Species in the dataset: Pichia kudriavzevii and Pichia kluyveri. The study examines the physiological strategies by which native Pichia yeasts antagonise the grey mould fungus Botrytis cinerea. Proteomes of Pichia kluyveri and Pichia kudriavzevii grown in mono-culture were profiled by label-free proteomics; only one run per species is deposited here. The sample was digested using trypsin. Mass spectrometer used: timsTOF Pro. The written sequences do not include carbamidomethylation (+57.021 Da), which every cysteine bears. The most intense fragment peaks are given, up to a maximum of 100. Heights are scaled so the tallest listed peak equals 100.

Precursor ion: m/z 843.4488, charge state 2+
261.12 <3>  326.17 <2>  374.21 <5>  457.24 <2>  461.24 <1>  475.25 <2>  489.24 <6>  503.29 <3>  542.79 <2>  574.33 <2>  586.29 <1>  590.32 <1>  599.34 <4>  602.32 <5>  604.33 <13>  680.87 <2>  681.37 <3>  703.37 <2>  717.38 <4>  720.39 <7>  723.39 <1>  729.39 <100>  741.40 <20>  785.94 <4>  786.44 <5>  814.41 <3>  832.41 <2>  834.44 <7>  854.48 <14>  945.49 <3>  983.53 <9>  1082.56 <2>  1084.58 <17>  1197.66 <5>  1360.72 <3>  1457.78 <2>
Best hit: DIPYLTELHTNTIR
Confidence: almost certain, 99%
Next best: none in contention
Chemical formula: C75H120N20O24
Backbone bonds with an ion: 10 of 13
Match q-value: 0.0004
Precursor neutral mass: 1684.883 Da
Order not fixed by the main ion series: N11-R14
Ions assigned: {"261.12": "int(PY)", "326.17": "b3+", "374.21": "int(IPY)", "461.24": "a4+", "475.25": "int(PYLT)", "489.24": "b4+", "503.29": "y4+", "542.79": "y9++", "574.33": "a5+", "590.32": "y10-H2O++", "599.34": "y10++", "602.32": "b5+", "604.33": "y5+", "680.87": "y11++", "681.37": "y11++ isotope", "703.37": "b6+", "717.38": "int(PYLTEL)", "720.39": "y12-H2O++", "723.39": "y6-H2O+", "729.39": "y12++", "741.40": "y6+", "785.94": "y13++", "786.44": "y13++ isotope", "814.41": "b7-H2O+", "832.41": "b7+", "834.44": "precursor-H2O++", "854.48": "y7+", "945.49": "b8+", "983.53": "y8+", "1082.56": "b9+", "1084.58": "y9+", "1197.66": "y10+", "1360.72": "y11+", "1457.78": "y12+"}